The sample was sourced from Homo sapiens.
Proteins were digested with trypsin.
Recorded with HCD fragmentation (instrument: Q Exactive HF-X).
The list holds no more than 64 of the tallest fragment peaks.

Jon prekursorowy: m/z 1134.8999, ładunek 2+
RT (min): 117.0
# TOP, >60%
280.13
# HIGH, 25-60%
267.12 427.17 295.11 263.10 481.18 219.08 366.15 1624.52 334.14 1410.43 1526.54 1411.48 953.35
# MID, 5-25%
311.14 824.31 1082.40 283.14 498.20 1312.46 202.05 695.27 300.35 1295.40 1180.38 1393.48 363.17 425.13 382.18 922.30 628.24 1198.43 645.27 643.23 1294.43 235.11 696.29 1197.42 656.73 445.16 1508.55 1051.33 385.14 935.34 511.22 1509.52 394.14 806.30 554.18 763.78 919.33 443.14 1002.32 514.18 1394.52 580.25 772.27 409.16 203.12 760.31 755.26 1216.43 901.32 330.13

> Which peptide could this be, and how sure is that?
#1 YFAES(+79.97)DEEEDDVDFAM(+15.99)FN	almost certain

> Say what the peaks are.
y2 +FN	280.13
y3 +M(+15.99)	427.17
y4 +A	498.20
y5 +F	645.27
y6 +D	760.31
b2 +YF	311.14
b3 +A	382.18
b4 +E	511.22
b7 +S(+79.97)DE	922.30
b8 +E	1051.33
b9 +E	1180.38
b10 +D	1295.40
b11 +D	1410.43
b13 +VD	1624.52
y2-NH3	263.10
y3-CH4SO	363.17
y3-H2O	409.16
y4-NH3	481.18
y5-NH3	628.24
b5-H3PO4	580.25
b6-H3PO4	695.27
b7-H3PO4	824.31
b8-H3PO4	953.35
b9-H3PO4	1082.40
b10-H3PO4	1197.42
b11-H3PO4	1312.46
b13-H3PO4	1526.54
a2	283.14
AM(+15.99) internal	219.08
M(+15.99)F-CO internal	267.12
M(+15.99)F internal	295.11
DDV internal	330.13
DFA internal	334.14
FAM(+15.99) internal	366.15
DDVD internal	445.16
b10-H3PO4 13C	1198.43

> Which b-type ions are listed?
b2, b3, b4, b7, b8, b9, b10, b11 and b13.